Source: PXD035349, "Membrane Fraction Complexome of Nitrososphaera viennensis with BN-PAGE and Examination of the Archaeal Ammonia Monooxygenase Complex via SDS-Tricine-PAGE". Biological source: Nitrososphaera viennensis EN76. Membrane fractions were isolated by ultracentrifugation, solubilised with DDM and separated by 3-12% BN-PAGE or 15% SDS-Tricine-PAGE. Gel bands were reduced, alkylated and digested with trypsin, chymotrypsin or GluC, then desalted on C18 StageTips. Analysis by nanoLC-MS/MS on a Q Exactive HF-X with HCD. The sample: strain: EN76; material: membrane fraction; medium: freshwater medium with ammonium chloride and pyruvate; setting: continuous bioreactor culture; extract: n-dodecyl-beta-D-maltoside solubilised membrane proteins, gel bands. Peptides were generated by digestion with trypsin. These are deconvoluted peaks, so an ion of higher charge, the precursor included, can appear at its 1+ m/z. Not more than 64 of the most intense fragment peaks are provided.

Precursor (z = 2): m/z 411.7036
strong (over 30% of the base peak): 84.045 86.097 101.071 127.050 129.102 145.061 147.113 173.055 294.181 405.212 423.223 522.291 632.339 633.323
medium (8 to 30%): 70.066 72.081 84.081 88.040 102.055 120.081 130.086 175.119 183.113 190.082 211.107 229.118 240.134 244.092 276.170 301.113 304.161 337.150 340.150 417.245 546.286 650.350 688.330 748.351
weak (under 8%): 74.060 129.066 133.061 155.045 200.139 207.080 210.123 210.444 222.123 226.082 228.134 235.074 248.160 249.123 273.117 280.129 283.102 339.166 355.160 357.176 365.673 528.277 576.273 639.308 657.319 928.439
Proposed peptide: GDQVEFK
Match confidence: very strong, 99%
Molecular formula: C36H55N9O13
Calculated mass: 821.3919 Da
Error: +0.9 ppm
Protein: Uncharacterized protein (NVIE_016740, A0A060HS03)
Protein positions: 567-573
Taxon: Nitrososphaera viennensis
Order not fixed by the main ion series: G1-D2
Fragment matches:
  72.08 Imm-V
  84.05 Imm-E-H2O
  84.08 Imm-K-NH3
  88.04 Imm-D
  101.07 Imm-Q
  102.06 Imm-E
  120.08 Imm-F
  129.10 y1-H2O
  130.09 y1-NH3
  145.06 a2
  147.11 y1
  155.05 b2-H2O
  173.06 b2
  200.14 int(QV-CO)
  211.11 int(VE-H2O)
  228.13 int(QV)
  229.12 int(VE)
  244.09 int(DQ)
  273.12 a3
  276.17 y2-H2O
  283.10 b3-H2O
  294.18 y2
  301.11 b3
  339.17 int(QVE-H2O)
  357.18 int(QVE)
  405.21 y3-H2O
  423.22 y3
  522.29 y4
  632.34 y5-H2O
  633.32 y5-NH3
  650.35 y5
  748.35 y6-NH3